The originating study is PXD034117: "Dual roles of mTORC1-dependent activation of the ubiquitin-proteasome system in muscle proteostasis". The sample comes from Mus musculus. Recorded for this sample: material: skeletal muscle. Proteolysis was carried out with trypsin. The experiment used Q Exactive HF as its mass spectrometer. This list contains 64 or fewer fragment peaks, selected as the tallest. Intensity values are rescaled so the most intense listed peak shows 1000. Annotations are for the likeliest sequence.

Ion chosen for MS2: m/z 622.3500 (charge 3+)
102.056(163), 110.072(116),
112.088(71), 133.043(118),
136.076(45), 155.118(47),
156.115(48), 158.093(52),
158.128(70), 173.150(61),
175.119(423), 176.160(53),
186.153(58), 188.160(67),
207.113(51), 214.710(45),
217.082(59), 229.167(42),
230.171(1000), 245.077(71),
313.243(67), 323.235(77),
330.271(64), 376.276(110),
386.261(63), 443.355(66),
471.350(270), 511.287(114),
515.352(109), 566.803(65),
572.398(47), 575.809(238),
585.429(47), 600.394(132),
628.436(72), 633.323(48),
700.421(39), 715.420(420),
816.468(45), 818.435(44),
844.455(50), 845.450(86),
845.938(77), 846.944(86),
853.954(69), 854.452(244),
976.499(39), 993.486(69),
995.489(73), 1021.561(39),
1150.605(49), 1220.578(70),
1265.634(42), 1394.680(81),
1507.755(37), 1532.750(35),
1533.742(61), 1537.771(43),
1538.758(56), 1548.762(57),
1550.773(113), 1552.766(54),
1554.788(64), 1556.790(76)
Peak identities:
| m/z | ion |
|---|---|
| 175.119 | y1 +R |
| 323.235 | y3^2 +LK[+229.1629] |
| 1021.561 | y6 +C[+57.0215]SE |
| 511.287 | y6^2 |
| 1150.605 | y7 +E |
| 575.809 | y7^2 |
| 1265.634 | y8 +D |
| 633.323 | y8^2 |
| 1394.680 | y9 +E |
| 1507.755 | y10 +L |
| 471.350 | b2 +K[+229.1629]L |
| 600.394 | b3 +E |
| 715.420 | b4 +D |
| 844.455 | b5 +E |
| 1220.578 | b8 +C[+57.0215]SE |
| 158.093 | y1-17 |
| 515.352 | y2-17 |
| 628.436 | y3-17 |
| 566.803 | y7-18^2 |
| 330.271 | a1 |
| 443.355 | a2 |
| 572.398 | a3 |
| 816.468 | a5 |
| 102.056 | Imm-E |
| 112.088 | Imm-R-17 |
| 133.043 | Imm-C(cam) |
| 230.171 | whole tag |
Proposed sequence: K[+229.1629]LEDEC[+57.0215]SELK[+229.1629]R
Confidence in the match: 80%
Lower-ranked matches: [+229.1629]-KLEDEC[+57.0215]SELK[+229.1629]R, 5%
Localization is not certain.
Protein's organism: Mus musculus